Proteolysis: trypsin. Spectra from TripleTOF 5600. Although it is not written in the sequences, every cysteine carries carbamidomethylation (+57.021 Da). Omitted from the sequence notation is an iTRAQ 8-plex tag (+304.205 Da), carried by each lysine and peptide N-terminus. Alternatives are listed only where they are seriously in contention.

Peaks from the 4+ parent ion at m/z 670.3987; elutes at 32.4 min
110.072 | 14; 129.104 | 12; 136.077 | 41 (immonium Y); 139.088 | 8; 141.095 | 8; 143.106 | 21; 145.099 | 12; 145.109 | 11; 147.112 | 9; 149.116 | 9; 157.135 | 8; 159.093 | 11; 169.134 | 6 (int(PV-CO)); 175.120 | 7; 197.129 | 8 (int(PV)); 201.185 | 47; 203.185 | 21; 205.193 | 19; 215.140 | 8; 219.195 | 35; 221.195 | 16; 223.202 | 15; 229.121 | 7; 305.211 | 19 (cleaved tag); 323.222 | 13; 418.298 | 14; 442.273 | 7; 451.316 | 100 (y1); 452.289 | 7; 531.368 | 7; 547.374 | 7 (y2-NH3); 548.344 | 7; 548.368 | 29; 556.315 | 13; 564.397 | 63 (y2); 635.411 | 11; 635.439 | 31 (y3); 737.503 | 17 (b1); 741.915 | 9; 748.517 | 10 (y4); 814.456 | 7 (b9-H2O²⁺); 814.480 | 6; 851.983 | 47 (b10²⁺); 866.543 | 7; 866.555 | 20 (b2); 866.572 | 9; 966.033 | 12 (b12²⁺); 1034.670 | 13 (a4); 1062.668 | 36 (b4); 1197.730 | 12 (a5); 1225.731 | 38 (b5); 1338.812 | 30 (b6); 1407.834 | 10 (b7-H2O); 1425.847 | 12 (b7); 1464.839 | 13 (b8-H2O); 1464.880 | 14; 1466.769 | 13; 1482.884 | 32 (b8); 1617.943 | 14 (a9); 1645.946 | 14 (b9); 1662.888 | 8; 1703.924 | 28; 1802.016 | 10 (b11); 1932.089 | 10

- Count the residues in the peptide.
  Peptide length = 16 residues.

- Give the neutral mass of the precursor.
  With 1.00728 as the proton mass, (m/z − 1.00728) × 4 = 2677.566 Da.

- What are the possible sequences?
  {"KEPVYLSGYGVELAIK": "99%"}